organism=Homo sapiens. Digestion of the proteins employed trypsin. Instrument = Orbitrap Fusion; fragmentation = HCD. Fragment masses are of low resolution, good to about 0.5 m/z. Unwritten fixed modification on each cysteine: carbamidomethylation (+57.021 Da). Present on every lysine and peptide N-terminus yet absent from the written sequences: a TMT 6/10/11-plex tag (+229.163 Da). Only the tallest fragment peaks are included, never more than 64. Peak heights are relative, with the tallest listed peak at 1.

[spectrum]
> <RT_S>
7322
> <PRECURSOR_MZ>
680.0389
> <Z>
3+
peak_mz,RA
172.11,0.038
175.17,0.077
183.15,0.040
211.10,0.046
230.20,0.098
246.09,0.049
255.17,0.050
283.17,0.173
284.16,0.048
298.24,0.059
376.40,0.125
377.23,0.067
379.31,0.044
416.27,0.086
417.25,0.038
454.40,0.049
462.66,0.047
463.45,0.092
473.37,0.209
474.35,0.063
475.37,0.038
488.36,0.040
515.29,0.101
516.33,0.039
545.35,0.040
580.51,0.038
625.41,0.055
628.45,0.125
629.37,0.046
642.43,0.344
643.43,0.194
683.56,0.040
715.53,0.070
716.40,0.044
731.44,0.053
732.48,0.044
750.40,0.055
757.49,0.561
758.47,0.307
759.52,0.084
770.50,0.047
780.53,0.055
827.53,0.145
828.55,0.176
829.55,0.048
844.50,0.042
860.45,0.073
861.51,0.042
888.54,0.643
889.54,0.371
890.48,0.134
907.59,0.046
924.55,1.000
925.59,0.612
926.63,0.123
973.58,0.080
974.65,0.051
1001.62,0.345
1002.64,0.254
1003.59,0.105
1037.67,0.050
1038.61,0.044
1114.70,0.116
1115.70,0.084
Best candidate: PGMLEMLLPGQPEAVAR [very high]
Elemental formula: C87[13C]4H153N22[15N]O25S2
Calculated monoisotopic mass: 2037.0954 Da
Precursor mass error: -0.3 ppm
Matched intensity: 65%
Cleavages seen: 12 of 16
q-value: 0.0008
Ion assignments:
mz,ion
175.17,y1
416.27,y4
515.29,b3
516.33,b3 iso1
545.35,y5
625.41,y6-NH3
628.45,b4
629.37,b4 iso1
642.43,y6
757.49,b5
758.47,b5 iso1
770.50,y7
827.53,y8
888.54,b6
889.54,b6 iso1
924.55,y9
925.59,y9 iso1
973.58,a7
1001.62,b7
1002.64,b7 iso1
1037.67,y10
1114.70,b8
1115.70,b8 iso1